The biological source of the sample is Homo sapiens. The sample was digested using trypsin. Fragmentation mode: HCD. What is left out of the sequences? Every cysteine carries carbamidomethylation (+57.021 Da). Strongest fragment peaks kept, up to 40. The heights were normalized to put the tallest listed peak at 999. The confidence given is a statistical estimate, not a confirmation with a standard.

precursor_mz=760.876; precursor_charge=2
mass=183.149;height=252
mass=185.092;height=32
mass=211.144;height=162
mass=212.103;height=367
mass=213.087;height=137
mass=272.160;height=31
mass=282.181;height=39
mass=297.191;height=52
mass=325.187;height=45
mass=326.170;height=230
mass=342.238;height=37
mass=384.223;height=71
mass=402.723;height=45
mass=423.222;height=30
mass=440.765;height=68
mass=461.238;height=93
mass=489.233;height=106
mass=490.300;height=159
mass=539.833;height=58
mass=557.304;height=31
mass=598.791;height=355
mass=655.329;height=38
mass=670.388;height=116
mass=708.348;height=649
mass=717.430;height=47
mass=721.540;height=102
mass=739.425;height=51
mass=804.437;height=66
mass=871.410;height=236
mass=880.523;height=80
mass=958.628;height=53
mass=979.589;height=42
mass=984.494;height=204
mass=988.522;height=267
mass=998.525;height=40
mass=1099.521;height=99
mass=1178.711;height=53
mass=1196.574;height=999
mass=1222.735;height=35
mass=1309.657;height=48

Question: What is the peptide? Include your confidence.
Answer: [Carbamyl]-APLPDLYPFGTMR
Assignment confidence: 90%

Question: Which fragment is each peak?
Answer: 1196.574 [y10], 708.348 [y6], 212.103 [b2], 598.791 [y10(2+)], 183.149 [internal-PL-28], 871.410 [y7], 326.170 [internal-LPD], 984.494 [y8], 211.144 [internal-PL], 213.087 [internal-PD], 489.233 [internal-PDLY], 1099.521 [y9], 297.191 [a3], 1309.657 [y11], 325.187 [b3], 655.329 [y11(2+)], 185.092 [internal-PD-28], 423.222 [internal-PLPD]

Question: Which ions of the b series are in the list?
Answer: b2 and b3.

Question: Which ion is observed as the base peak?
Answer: The peak at m/z 1196.574 is y10: the last 10 residues (PDLYPFGTMR), charge 1+.

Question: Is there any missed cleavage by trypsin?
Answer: It has none.